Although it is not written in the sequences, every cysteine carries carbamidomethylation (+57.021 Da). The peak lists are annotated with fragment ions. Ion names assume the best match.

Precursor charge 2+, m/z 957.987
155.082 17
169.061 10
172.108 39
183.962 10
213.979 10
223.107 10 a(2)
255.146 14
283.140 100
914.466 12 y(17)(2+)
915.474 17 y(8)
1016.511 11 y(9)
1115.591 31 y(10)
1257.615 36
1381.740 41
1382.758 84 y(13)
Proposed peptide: SYPGQPGIVTPAQ(deam)IDGWK
ID confidence: more likely than not
Also possible: n/a
Neutral mass: 1913.959 Da

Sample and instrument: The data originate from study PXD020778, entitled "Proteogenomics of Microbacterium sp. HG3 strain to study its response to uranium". organism=Microbacterium sp. Sample details: strain: HG3. Enzyme: trypsin. MS/MS acquired on Q Exactive HF.